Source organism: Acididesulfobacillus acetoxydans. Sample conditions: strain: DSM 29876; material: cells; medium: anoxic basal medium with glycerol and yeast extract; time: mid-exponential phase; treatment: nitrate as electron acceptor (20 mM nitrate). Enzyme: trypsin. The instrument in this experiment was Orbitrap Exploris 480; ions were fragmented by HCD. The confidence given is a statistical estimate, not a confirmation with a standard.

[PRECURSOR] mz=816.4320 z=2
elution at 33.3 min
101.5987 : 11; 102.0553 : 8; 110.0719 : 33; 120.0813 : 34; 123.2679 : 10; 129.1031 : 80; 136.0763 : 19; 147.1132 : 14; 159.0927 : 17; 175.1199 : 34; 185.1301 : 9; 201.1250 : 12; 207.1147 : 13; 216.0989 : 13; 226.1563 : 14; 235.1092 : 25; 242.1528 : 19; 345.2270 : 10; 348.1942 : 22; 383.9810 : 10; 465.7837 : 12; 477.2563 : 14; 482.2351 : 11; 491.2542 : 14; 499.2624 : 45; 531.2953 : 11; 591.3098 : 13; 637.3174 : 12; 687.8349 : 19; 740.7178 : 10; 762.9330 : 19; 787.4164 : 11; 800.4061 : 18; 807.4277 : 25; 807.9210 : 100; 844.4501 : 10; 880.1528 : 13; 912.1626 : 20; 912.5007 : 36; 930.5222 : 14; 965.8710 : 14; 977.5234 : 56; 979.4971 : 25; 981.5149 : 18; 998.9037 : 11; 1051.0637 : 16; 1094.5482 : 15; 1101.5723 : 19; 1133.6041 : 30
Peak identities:
mz,ion
175.1199,y1
345.2270,y3
531.2953,y5
844.4501,y8
1133.6041,y11
499.2624,b4
1101.5723,b10
482.2351,b4-NH3
807.4277,precursor-H2O^2
807.9210,precursor-NH3^2
102.0553,imm(E)
120.0813,imm(F)
Peptide call: RVQDAFAALEGELGR [90%]
Molecular formula: C70H114N22O23 | Error: +4.1 ppm | Explained intensity: 32% | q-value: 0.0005 | Protein match: DNA-directed RNA polymerase (DEACI_0248, A0A8S0XCY8) | Order not fixed by the main ion series: R1-D4, A5-A7, A8-E10, G11-E12, L13-G14